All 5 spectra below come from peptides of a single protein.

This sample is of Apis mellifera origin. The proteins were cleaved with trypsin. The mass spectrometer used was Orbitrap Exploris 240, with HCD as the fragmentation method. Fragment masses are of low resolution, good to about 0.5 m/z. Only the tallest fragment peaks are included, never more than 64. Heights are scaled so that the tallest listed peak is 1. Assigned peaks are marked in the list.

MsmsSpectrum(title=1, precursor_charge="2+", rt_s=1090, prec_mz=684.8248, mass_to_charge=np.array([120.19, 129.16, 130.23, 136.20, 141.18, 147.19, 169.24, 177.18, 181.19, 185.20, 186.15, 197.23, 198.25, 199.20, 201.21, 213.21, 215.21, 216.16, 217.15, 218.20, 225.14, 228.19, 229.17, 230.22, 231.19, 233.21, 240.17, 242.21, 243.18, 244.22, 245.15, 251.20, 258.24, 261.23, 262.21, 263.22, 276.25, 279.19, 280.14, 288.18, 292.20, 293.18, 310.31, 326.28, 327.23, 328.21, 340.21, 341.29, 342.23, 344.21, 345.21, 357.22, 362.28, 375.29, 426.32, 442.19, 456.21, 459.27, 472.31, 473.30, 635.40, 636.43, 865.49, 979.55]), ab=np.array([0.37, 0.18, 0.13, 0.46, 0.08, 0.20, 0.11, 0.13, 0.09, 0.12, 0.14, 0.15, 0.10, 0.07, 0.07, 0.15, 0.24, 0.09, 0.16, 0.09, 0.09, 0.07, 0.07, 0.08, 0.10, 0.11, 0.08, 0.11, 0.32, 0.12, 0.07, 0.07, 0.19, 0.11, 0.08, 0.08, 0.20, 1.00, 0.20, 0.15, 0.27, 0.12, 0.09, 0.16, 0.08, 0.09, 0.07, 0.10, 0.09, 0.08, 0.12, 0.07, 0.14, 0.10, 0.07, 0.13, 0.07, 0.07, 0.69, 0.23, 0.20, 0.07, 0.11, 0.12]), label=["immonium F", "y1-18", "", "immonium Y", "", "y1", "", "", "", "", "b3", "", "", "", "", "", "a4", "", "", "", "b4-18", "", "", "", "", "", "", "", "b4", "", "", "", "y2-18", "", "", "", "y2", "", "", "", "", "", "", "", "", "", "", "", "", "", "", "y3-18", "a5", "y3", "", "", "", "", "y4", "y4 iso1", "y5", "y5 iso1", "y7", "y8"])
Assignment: GGAGFNTEYPVEK
Match probability: 0.99
Alternatives: -

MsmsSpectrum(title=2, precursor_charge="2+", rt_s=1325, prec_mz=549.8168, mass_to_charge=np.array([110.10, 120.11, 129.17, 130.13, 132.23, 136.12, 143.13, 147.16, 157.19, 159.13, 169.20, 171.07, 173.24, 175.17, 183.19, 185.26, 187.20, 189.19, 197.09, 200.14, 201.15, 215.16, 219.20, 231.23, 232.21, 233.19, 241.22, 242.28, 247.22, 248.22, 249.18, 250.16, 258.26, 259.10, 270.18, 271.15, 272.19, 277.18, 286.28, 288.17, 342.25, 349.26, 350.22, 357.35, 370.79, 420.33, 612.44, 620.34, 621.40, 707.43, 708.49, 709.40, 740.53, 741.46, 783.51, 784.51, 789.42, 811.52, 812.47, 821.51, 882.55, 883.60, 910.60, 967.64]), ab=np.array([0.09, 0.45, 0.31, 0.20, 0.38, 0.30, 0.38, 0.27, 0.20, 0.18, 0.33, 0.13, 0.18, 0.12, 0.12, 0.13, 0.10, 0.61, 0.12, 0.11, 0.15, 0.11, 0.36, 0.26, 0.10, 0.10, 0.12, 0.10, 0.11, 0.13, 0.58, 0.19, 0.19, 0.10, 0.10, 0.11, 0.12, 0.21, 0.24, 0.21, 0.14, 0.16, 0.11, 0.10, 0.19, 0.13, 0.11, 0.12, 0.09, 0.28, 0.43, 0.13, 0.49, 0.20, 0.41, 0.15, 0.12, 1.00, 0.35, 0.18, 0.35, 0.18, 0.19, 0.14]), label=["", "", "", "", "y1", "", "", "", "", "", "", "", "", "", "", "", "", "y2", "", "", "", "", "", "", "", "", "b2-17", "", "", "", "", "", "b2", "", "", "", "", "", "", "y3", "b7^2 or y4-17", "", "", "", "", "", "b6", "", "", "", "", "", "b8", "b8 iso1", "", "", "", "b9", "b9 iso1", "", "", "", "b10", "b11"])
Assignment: TRPSVAAGAVGL
Match probability: 0.99
Alternatives: -

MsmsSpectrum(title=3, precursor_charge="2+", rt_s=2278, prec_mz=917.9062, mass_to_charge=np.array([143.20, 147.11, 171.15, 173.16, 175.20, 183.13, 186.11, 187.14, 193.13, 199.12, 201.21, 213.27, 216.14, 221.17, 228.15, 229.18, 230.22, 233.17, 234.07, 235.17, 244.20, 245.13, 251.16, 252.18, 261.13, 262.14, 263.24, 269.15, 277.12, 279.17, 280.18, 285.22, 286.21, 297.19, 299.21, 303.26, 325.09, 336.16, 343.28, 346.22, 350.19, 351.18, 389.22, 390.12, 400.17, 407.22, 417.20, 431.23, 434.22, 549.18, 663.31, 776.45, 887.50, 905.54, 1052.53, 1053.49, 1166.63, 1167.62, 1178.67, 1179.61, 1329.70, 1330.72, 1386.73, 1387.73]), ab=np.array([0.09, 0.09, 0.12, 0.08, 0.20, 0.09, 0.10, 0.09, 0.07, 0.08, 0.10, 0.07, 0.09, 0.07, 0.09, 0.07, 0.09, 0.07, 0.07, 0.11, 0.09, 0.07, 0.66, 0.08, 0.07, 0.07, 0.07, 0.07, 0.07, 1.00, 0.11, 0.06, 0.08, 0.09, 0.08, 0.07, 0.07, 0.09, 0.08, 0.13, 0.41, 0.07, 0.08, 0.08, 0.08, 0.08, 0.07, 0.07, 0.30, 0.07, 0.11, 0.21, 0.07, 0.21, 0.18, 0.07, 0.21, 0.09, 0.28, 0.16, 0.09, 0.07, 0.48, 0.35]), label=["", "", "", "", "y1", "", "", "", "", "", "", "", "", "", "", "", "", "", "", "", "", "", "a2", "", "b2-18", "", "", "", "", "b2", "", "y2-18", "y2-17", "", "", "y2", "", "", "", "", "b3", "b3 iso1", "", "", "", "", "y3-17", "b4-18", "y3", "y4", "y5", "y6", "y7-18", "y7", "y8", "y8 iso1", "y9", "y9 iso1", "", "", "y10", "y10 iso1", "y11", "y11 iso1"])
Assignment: DYAVGYNFELNDMQR
Match probability: 0.99
Alternatives: -

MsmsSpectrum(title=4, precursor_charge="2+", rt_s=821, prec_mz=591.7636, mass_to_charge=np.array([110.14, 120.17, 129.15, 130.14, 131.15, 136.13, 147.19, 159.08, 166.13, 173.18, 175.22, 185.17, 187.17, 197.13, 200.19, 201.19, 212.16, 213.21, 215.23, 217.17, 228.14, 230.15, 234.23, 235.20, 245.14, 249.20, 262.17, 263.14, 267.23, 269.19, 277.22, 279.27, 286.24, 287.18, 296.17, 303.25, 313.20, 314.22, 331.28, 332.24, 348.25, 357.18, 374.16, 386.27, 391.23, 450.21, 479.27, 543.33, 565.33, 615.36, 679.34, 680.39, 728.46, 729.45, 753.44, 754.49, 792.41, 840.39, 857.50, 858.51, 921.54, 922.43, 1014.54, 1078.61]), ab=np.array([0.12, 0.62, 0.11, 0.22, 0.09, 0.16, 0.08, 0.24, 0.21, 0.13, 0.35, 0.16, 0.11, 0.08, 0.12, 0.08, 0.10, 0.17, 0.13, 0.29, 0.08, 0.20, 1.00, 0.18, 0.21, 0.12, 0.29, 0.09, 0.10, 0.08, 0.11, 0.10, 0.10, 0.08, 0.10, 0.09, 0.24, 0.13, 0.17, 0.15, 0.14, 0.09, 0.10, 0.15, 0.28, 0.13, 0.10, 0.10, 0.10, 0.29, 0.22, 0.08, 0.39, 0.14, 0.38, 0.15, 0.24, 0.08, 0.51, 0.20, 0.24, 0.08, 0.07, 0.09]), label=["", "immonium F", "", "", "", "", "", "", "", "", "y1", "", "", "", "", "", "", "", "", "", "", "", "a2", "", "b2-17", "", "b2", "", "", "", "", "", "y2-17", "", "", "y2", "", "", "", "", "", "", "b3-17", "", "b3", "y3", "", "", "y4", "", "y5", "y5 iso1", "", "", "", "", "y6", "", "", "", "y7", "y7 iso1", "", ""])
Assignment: NFELNDM(ox)QR
Match probability: 0.99
Alternatives: -

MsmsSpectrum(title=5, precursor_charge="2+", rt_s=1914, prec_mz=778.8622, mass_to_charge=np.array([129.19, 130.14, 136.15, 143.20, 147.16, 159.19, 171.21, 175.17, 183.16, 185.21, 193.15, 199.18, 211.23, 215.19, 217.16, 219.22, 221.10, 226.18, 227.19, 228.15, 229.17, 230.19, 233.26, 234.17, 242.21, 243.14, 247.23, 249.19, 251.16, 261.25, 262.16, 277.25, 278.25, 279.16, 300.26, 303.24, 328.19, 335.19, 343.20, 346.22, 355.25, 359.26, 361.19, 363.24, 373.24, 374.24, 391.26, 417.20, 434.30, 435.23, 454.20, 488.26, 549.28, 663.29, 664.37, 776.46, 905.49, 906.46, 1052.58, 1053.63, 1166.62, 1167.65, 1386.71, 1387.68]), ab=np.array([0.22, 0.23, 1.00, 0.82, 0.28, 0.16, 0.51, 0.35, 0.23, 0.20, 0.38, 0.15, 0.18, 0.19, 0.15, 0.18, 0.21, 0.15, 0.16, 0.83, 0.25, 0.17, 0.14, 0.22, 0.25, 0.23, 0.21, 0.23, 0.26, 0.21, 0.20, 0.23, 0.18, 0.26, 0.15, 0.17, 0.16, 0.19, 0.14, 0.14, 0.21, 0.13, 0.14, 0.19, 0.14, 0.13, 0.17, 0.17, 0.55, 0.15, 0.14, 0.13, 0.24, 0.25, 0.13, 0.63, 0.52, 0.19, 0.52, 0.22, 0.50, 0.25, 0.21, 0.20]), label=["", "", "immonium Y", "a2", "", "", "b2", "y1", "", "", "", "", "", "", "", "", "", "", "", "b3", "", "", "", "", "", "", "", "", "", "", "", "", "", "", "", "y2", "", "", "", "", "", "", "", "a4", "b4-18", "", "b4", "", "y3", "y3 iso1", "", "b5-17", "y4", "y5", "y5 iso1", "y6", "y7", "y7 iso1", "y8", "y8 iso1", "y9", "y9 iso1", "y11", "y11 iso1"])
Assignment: AVGYNFELNDMQR
Match probability: 0.99
Alternatives: -

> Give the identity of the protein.
Medium-chain specific acyl-CoA dehydrogenase, mitochondrial (408567, A0A7M7R2U7).

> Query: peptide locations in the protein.
DYAVGYNFELNDMQR (27-41), AVGYNFELNDMQR (29-41), NFELNDMQR (33-41), TRPSVAAGAVGL (275-286), GGAGFNTEYPVEK (373-385).

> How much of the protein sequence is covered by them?
In residues: 40 of 417, or 10%.